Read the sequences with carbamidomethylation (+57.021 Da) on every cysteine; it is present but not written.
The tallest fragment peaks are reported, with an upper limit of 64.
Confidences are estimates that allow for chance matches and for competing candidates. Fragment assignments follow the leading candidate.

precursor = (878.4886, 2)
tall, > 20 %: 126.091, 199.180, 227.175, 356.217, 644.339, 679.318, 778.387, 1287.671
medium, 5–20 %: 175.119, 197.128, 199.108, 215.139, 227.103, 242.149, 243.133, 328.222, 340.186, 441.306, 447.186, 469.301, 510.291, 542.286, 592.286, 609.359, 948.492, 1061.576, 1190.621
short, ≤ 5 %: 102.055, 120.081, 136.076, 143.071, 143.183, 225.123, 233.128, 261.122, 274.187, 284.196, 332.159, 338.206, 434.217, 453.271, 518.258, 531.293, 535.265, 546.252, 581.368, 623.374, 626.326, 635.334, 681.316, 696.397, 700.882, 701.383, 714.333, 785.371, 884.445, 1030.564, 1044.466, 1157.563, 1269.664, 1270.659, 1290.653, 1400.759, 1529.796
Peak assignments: E immonium = 102.06, K(ac)-NH3 immonium = 126.09, y(1) = 175.12, int. PE-CO = 199.11, a(2) = 199.18, int. LE-CO = 215.14, int. LE-H2O = 225.12, int. PE = 227.10, b(2) = 227.18, int. LE = 243.13, y(2) = 274.19, int. LK[+42.0106] = 284.20, a(3) = 328.22, b(3)-H2O = 338.21, int. EIP = 340.19, b(3) = 356.22, y(3) = 434.22, a(4) = 441.31, int. LEIP = 453.27, b(4) = 469.30, int. PELK[+42.0106] = 510.29, y(9)(2+) = 531.29, y(4) = 535.27, y(5) = 592.29, int. PELK[+42.0106]V = 609.36, y(11)-H2O(2+) = 635.33, y(11)(2+) = 644.34, y(6) = 679.32, int. PELK[+42.0106]VS = 696.40, y(12)(2+) = 700.88, y(12)(2+) M+1 = 701.38, y(7) = 778.39, y(8) = 948.49, y(9) = 1061.58, y(10) = 1190.62, y(11)-H2O = 1269.66, y(11)-H2O M+1 = 1270.66, y(11) = 1287.67, y(12) = 1400.76, y(13) = 1529.80
Top candidate: ILEIPELK[+42.0106]VSGTCVR
P(correct): 99%
PTMs: acetylation on K8
Calculated mass: 1754.9601 Da
Precursor mass error: +1.5 ppm
Share of listed intensity explained: 89%
Backbone bonds with an ion: 13 of 14
Protein's organism: Streptomyces coelicolor
Neutral mass: 1754.963 Da
Residues the ladder does not order: none

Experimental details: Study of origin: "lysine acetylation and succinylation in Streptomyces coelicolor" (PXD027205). Derived from Streptomyces coelicolor. Sample details: strain: M145; material: mycelium cells; medium: TSB with 50 mM glucose; time: log phase, 2 days. Proteins were subjected to digestion with trypsin. Spectra were recorded on Q Exactive HF-X using HCD fragmentation.